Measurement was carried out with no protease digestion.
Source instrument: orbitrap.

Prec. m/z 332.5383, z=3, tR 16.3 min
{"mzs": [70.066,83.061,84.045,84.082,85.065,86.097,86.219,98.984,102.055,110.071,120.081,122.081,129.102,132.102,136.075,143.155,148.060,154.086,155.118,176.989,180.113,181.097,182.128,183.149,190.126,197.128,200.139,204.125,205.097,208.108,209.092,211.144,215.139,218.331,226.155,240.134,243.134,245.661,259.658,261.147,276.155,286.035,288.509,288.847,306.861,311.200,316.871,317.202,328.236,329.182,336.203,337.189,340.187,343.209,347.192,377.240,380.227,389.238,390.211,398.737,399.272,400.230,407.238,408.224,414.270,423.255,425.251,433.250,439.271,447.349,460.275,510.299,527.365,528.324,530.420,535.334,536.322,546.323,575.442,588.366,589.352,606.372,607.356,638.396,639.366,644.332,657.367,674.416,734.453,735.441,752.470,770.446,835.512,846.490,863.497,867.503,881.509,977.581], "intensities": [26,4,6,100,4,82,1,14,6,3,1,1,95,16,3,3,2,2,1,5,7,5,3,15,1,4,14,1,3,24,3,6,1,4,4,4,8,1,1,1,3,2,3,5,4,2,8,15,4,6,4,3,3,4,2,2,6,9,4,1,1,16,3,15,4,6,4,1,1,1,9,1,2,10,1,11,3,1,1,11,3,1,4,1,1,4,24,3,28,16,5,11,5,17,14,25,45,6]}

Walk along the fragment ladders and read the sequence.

The precursor at m/z 332.5383, charge 3+, has a neutral mass of 994.593 Da.

y ladder from the C-terminus, baseline water + proton = 19.018:
y? 343.209: +324.191 = residues left unassigned
y? 400.230: +57.021 = G
y? 528.324: +128.094 = K
y? 657.367: +129.043 = E
y? 770.446: +113.079 = L/I
y? 867.503: +97.057 = P
Interval from the last y ion to the full peptide (MH+): 128.10 = K

From these steps alone: KPLEKG{324.191}. I and L are not distinguished.

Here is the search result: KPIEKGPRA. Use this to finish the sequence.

324.191: PRA, 324.191 by calculation
The whole peptide comes to 994.592 Da, against 994.593 measured.

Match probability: 99%
Peak identities:
343.209	y3
400.230	y4
528.324	y5
657.367	y6
329.182	y6++
770.446	y7
867.503	y8
226.155	b2
425.251	y8-H2O++
340.187	int. PIE
70.066	Imm-P
84.045	Imm-E-H2O
84.082	Imm-K-NH3
86.097	Imm-L/I
102.055	Imm-E